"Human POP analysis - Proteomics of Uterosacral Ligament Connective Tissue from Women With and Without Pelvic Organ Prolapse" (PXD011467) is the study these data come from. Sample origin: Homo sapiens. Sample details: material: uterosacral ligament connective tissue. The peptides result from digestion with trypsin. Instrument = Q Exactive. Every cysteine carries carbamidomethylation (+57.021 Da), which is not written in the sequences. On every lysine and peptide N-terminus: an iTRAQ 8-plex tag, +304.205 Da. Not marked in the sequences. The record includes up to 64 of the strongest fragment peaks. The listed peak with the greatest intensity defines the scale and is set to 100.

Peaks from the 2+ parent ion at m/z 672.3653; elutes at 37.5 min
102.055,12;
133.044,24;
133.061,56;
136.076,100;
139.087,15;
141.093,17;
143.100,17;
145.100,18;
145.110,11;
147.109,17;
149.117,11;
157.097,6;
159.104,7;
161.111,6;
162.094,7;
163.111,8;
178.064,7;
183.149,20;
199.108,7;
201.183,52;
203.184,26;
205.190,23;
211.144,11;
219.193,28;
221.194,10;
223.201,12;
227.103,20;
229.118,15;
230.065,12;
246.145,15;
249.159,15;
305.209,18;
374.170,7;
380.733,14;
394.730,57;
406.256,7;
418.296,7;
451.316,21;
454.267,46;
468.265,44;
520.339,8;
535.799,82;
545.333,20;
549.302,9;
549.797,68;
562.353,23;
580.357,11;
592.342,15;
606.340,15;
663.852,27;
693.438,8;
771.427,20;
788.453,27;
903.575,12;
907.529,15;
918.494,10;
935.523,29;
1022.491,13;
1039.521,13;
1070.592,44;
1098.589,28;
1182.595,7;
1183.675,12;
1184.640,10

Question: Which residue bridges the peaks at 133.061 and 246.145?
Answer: The gap comes to 113.084. The residue that fits is leucine or isoleucine (L/I), residue mass 113.084.

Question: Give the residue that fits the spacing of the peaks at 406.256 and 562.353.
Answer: The gap comes to 156.097. The residue that fits is arginine (R), residue mass 156.101.

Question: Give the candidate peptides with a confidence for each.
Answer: TRPEFYLN
P(correct): 0.98

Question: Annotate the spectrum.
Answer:
ion	m/z
y1	133.061
y2	246.145
b1	406.256
b2	562.353
b4	788.453
b4(2+)	394.730
b5	935.523
b5(2+)	468.265
b6	1098.589
b6(2+)	549.797
b7(2+)	606.340
y2-NH3	229.118
b2-NH3	545.333
b4-NH3	771.427
b5-NH3	918.494
a5	907.529
a6	1070.592
prec-NH3(2+)	663.852
internal PE-CO	199.108
internal PE	227.103
internal PEF	374.170
imm(E)	102.055
imm(Y)	136.076